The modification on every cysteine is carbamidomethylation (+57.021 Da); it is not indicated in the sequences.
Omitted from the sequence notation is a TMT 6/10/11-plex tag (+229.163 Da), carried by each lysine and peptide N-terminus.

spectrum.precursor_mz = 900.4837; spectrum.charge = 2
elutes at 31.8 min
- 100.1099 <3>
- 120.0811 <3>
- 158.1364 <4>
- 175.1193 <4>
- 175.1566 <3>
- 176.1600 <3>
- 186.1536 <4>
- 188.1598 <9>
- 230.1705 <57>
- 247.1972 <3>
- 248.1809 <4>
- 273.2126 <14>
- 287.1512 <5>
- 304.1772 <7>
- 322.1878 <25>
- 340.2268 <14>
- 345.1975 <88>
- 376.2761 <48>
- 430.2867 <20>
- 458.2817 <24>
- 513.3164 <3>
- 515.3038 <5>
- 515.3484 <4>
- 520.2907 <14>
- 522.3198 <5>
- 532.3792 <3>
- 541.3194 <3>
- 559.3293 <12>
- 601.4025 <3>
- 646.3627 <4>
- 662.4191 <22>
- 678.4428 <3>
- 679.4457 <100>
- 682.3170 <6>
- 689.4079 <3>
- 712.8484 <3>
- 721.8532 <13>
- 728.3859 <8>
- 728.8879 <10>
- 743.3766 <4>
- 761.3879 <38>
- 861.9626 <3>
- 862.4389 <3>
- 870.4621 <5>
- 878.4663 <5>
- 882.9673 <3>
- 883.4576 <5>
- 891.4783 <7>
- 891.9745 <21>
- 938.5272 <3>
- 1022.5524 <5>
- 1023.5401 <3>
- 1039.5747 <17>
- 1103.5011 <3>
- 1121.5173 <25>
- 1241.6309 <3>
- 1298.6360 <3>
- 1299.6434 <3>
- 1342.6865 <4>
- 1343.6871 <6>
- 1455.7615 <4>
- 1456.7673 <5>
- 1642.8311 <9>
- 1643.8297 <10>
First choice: DITSDTSGDFRK
Chance of being right: 99%
Competing matches: none found
Modifications: only the fixed ones; Chemical formula: C71[13C]8H128N18[15N]2O27; Calculated mass: 1798.9467 Da; Precursor error: +3.4 ppm; Intensity explained: 76%; Backbone bonds with an ion: 9 of 11; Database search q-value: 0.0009; Residues whose order the peaks leave open: S7-D9
Labelled peaks: y1+ = 376.28 | y2+ = 532.38 | y3+ = 679.45 | y6+ = 938.53 | y7+ = 1039.57 | y7++ = 520.29 | y9+ = 1241.63 | y10+ = 1342.69 | y11+ = 1455.76 | y11++ = 728.39 | b1+ = 345.20 | b2+ = 458.28 | b3+ = 559.33 | b4+ = 646.36 | b5+ = 761.39 | b6+ = 862.44 | b9+ = 1121.52 | b11++ = 712.85 | y2-NH3+ = 515.35 | y3-NH3+ = 662.42 | y7-NH3+ = 1022.55 | b3-H2O+ = 541.32 | b5-H2O+ = 743.38 | b9-H2O+ = 1103.50 | a2+ = 430.29 | parent-H2O++ = 891.48 | parent-NH3++ = 891.97 | int FR = 304.18 | imm F = 120.08 | whole tag = 230.17 | y11++ 13C = 728.89 | y10+ 13C = 1343.69 | y11+ 13C = 1456.77

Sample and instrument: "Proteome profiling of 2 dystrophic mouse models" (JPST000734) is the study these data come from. Sample source (organism): Mus musculus. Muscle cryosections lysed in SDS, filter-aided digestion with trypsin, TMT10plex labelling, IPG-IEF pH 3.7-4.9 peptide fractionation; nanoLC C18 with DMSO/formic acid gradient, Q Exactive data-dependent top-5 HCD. Conditions of this sample: strain: C57BL/6 background; material: tibialis anterior muscle; health: mixed: healthy and Duchenne muscular dystrophy models; multiplexed genotypes: wild type, mdx, mdx52 (3 mice each); fraction: IEF fraction 32. The protein sample was treated with trypsin for digestion. Mass spectrometer: Q Exactive. Fragmentation method: HCD.